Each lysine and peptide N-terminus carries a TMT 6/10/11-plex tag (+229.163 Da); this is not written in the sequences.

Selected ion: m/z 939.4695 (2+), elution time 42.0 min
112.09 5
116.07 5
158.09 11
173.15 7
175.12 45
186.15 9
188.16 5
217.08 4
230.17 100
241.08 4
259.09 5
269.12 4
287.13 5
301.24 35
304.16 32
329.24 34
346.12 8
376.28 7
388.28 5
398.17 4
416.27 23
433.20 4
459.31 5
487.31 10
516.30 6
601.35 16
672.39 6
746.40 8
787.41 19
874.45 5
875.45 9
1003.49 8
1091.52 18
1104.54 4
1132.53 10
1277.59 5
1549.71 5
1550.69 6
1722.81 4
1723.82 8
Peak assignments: {"y1 +R": 175.12, "y2 +E": 304.16, "y3 +E": 433.20, "y6 +LTV": 746.40, "y7 +E": 875.45, "y9 +SE": 1091.52, "y11 +AD": 1277.59, "y14 +SAN": 1549.71, "b1 +V": 329.24, "b2 +S": 416.27, "b3 +A": 487.31, "b4 +N": 601.35, "b5 +A": 672.39, "b6 +D": 787.41, "b7 +S": 874.45, "b8 +E": 1003.49, "b9 +E": 1132.53, "y1-NH3": 158.09, "y2-NH3": 287.13, "a1": 301.24, "a2": 388.28, "a3": 459.31, "a9": 1104.54, "int(SE)": 217.08, "int(EE-H2O)": 241.08, "int(EE)": 259.09, "int(SEE)": 346.12, "imm(R-NH3)": 112.09, "tag ion": 230.17}
Candidate: VSANADSEELTVEER
ID confidence: 99%
Mods: only the fixed ones; Elemental formula: C74[13C]4H129N20[15N]O32; Precursor error: +1.5 ppm; Explained intensity: 87%; Bond coverage: 12 of 14; Measured neutral mass: 1876.924 Da; Stretches of unproven order: L10-V12

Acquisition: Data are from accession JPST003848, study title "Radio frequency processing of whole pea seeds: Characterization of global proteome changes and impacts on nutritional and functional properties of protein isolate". Derived from Lathyrus oleraceus subsp. oleraceus. Sample conditions: material: seed protein isolate. Digestion protease: trypsin. Data were collected with HCD fragmentation on Q Exactive.